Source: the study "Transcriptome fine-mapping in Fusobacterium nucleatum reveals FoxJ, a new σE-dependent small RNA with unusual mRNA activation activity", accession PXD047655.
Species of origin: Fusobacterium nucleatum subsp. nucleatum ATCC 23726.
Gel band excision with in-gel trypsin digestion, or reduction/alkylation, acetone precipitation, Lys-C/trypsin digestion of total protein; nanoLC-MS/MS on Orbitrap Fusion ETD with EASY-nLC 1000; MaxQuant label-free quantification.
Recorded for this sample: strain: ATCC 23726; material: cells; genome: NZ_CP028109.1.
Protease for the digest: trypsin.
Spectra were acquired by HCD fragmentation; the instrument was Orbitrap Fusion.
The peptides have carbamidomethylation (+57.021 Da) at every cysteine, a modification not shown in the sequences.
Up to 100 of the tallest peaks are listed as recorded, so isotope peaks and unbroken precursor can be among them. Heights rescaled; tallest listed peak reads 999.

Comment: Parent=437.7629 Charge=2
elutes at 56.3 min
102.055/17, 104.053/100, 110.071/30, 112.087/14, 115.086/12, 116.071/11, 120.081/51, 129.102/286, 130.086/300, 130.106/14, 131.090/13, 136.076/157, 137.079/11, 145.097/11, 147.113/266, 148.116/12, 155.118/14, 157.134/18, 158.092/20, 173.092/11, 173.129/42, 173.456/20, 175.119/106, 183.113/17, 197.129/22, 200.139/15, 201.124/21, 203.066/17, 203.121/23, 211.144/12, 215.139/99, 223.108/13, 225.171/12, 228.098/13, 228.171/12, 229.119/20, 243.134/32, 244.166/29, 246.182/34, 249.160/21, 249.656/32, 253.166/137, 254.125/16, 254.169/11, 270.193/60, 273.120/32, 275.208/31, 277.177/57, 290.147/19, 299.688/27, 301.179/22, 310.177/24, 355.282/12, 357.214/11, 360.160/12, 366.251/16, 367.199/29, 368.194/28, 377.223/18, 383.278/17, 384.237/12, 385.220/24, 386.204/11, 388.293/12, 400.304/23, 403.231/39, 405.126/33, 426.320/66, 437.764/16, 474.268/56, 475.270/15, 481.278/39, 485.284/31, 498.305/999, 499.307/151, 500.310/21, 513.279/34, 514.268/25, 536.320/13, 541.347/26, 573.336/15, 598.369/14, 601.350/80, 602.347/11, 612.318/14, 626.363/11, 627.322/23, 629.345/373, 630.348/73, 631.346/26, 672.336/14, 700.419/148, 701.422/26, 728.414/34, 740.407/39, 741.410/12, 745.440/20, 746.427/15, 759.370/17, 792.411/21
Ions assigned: y1 +K = 147.11, y2 +V = 246.18, y3 +M = 377.22, b2 +LR = 270.19, b3 +I = 383.28, b4 +D = 498.31, b4^2+ = 249.66, b5 +M = 629.35, b6 +V = 728.41, y1-18 = 129.10, y1-17 = 130.09, y2-18 = 228.17, b2-17 = 253.17, b3-17 = 366.25, b4-17 = 481.28, b5-17 = 612.32, a3 = 355.28, a5 = 601.35, a6 = 700.42, precursor^2+ = 437.76, internal ID-28 = 201.12, internal ID = 229.12, internal IDM = 360.16, internal RID = 385.22, imm(M) = 104.05, imm(R-17) = 112.09, y1-18 isotope = 130.11, y1-17 isotope = 131.09, y1 isotope = 148.12, b2-17 isotope = 254.17, b4 isotope = 499.31, b4 2nd isotope = 500.31, b5 isotope = 630.35, b5 2nd isotope = 631.35, a6 isotope = 701.42
Interpretation: LRIDMVK, probability 50%; IRIDMVK, probability 50%
Mass alone cannot separate the I and L versions.